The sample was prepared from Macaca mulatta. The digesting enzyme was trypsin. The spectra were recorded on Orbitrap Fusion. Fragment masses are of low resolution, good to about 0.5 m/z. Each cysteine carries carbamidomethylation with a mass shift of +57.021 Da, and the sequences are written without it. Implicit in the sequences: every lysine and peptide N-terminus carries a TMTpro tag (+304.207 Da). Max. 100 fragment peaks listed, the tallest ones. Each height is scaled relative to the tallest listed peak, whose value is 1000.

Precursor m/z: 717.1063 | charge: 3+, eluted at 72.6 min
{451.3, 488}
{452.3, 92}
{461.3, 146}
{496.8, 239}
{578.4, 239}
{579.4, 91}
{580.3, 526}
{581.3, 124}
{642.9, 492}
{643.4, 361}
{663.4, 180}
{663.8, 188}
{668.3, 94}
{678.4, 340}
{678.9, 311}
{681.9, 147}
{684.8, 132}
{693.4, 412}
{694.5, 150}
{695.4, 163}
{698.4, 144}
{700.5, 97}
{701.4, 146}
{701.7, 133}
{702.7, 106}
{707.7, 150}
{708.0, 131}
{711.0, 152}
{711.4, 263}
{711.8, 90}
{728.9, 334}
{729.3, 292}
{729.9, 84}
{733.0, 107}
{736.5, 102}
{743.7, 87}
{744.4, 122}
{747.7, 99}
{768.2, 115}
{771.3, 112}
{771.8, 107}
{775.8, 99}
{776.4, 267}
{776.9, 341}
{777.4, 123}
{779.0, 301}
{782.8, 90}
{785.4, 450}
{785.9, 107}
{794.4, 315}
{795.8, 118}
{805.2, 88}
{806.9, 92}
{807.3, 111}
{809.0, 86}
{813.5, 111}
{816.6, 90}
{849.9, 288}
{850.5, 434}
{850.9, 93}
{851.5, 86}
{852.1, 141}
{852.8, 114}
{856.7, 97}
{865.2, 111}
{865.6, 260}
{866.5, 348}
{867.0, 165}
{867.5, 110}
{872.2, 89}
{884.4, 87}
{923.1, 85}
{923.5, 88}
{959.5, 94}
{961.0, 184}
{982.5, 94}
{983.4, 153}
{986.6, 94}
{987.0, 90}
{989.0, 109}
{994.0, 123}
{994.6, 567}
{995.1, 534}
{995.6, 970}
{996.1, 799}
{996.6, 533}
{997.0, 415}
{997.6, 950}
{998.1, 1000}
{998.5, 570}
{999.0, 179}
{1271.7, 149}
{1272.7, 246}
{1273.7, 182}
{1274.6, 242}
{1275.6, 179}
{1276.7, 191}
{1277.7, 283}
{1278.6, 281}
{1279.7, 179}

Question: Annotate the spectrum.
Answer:
451.3  y1 +K
580.3  y2 +E
693.4  y3 +L
794.4  y4 +T
865.6  y5 +A
994.6  y6 +E
866.5  y10 2+
496.8  b4 2+
578.4  b5 2+ +Y
642.9  b6 2+ +E
678.4  b7 2+ +A
728.9  b8 2+ +T
785.4  b9 2+ +L
850.5  b10 2+ +E
461.3  a2 or b3 2+
452.3  y1 isotope
581.3  y2 isotope
694.5  y3 isotope

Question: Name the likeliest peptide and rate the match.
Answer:
1. LAKAYEATLEK (99%)